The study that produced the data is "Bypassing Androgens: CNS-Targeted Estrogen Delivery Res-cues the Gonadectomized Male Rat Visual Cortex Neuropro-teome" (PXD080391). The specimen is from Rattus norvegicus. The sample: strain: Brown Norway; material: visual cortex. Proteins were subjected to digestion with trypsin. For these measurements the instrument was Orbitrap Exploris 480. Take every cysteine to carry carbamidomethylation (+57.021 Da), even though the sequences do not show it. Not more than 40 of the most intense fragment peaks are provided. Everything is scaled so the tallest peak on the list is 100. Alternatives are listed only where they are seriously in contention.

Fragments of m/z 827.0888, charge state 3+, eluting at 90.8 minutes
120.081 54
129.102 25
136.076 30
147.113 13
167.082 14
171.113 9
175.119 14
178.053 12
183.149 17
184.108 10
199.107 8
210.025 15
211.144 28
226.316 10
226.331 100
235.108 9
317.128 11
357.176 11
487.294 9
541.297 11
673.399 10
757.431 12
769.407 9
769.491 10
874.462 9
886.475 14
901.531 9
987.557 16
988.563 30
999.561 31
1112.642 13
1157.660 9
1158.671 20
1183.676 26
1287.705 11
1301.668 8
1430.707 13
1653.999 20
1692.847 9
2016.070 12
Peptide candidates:
* QMGFPLIYVEAEQVEDDRVLK [90%]
Mods: none | Molecular formula: C111H175N27O35S | Monoisotopic mass: 2478.2465 Da | Error: -0.8 ppm | Share of listed intensity explained: 30% | Bonds covered: 7 of 20 | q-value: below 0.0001 | Protein: Aminopeptidase (Npepps, F1M9V7) | Protein positions: 501-521 | Order taken from the database: Q1-G3, P5-I7, Y8-V9, A11-V14, E15-L20
Marked peaks: y1 147.113 | y7 874.462 | y11 1301.668 | y12 1430.707 | y14 1692.847 | y17 2016.070 | b3 317.128 | y1-H2O 129.102 | b7-H2O 769.407 | int. EQV 357.176 | int. PLIY 487.294 | F immonium 120.081 | Y immonium 136.076